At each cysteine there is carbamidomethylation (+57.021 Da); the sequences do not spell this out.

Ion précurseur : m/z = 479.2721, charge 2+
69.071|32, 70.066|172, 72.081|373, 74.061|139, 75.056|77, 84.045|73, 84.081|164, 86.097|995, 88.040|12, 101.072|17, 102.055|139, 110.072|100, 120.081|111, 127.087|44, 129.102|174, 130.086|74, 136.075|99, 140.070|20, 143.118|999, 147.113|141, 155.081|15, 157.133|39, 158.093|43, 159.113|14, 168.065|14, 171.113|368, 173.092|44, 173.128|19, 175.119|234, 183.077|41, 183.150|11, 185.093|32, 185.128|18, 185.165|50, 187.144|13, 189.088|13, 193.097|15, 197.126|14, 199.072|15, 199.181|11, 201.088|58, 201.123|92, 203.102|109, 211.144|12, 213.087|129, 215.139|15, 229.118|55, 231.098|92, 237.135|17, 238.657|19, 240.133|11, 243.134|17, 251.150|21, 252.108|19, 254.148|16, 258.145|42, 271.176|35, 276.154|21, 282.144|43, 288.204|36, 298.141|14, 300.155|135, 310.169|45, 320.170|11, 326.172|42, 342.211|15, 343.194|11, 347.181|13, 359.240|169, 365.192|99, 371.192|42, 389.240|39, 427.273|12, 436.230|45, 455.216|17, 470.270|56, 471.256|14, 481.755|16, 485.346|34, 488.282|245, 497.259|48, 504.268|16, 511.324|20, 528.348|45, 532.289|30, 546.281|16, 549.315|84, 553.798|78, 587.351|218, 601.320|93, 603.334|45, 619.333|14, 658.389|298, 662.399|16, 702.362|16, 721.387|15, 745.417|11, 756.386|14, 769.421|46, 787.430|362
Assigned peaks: {"y1": 175.119, "y2": 288.204, "y3": 359.240, "y4": 488.282, "y5": 587.351, "y6": 658.389, "y7": 787.430, "b2": 171.113, "b3": 300.155, "b4": 371.192, "y1-NH3": 158.093, "y2-NH3": 271.176, "y3-NH3": 342.211, "y4-H2O": 470.270, "y4-NH3": 471.256, "y7-H2O": 769.421, "b3-H2O": 282.144, "a2": 143.118, "internal-AI-CO": 157.133, "internal-EA-CO": 173.092, "internal-EA-H2O": 183.077, "internal-AI": 185.128, "internal-EA": 201.088, "internal-VE-CO": 201.123, "internal-IE-CO": 215.139, "internal-VE": 229.118, "internal-IE": 243.134, "Imm-V": 72.081, "Imm-E-H2O": 84.045, "Imm-L/I": 86.097, "Imm-E": 102.055}
Match: GIEAVEAIR
Confidence: 0.99
Theoretical neutral mass: 956.5291 Da | Matched intensity: 63% | From protein: TROVE domain-containing protein (DPMN_100593, A0A9D4LG75) | Position in protein: 78-86 | Protein's organism: Dreissena polymorpha | Neutral mass: 956.530 Da | Stretches of unproven order: G1-I2

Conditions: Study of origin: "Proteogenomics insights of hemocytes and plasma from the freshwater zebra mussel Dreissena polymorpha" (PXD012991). The sample derives from Dreissena polymorpha. Proteolysis: trypsin. Tandem mass spectra were obtained on Q Exactive.